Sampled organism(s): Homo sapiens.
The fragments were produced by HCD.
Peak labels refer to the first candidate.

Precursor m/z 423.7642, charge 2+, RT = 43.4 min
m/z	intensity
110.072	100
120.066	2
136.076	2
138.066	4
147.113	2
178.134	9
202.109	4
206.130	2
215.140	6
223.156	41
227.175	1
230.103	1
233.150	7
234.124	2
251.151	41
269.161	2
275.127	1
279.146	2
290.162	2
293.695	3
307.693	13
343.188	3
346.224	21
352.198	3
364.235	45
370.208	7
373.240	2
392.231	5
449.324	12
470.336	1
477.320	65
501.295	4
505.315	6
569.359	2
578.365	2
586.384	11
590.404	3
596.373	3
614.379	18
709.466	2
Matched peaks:
120.066	y1 +T
233.150	y2 +L
370.208	y3 +H
596.373	y5 +LL
709.466	y6 +I
251.151	b2 +HI
364.235	b3 +L
477.320	b4 +L
614.379	b5 +H
307.693	b5^2+
215.140	y2-H2O
352.198	y3-H2O
578.365	y5-H2O
346.224	b3-H2O
223.156	a2
449.324	a4
586.384	a5
227.175	int IL
110.072	imm H
Best candidate: HILLHLT
Confidence in the match: high
Other contenders: -
Elemental formula: C40H67N11O9
Explained intensity: 87%
Cleavages seen: 6 of 6
From protein: Hexokinase-3 (HK3, P52790)
Location: 762-768
Precursor neutral mass: 845.514 Da